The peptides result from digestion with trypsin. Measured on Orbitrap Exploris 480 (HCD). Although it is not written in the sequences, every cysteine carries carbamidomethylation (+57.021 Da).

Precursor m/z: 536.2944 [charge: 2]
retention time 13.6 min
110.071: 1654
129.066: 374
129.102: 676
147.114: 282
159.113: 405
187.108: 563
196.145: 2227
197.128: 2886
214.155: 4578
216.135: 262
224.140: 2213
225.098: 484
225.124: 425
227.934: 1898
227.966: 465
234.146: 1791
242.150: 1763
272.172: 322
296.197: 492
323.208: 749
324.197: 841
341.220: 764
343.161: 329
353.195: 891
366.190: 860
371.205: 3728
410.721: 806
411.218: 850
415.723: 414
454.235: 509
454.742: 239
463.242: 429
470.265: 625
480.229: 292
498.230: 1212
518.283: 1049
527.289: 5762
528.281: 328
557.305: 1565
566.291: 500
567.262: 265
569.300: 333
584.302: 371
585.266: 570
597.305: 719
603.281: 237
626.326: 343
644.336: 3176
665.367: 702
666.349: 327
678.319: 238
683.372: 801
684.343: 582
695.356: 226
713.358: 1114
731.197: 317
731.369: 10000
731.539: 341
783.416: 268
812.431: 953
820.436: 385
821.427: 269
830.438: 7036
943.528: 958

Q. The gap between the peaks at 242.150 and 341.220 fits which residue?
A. Difference 99.070, in line with valine (V) (residue mass 99.068).

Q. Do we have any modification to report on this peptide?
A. Modifications to report: none.

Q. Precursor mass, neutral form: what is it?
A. Applying (m/z − 1.00728) × 2 yields 1070.574 Da.

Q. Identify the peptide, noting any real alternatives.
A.
1) QLVSSSVHSK (high)

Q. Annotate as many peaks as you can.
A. 147.114 (y1) | 234.146 (y2) | 371.205 (y3) | 557.305 (y5) | 644.336 (y6) | 731.369 (y7) | 366.190 (y7^2) | 830.438 (y8) | 415.723 (y8^2) | 943.528 (y9) | 242.150 (b2) | 341.220 (b3) | 463.242 (b9^2) | 129.102 (y1-18) | 216.135 (y2-18) | 353.195 (y3-18) | 626.326 (y6-18) | 713.358 (y7-18) | 812.431 (y8-18) | 224.140 (b2-18) | 225.124 (b2-17) | 323.208 (b3-18) | 324.197 (b3-17) | 584.302 (b6-18) | 683.372 (b7-18) | 820.436 (b8-18) | 821.427 (b8-17) | 410.721 (b8-18^2) | 454.235 (b9-18^2) | 214.155 (a2) | 527.289 (prec-18^2) | 159.113 (VS-28 internal) | 187.108 (VS internal) | 225.098 (HS internal) | 110.071 (immonium H) | 411.218 (b8-18^2 13C)

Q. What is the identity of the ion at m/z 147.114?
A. Assignment for m/z 147.114: y1, i.e. the last residue (K), charge 1+.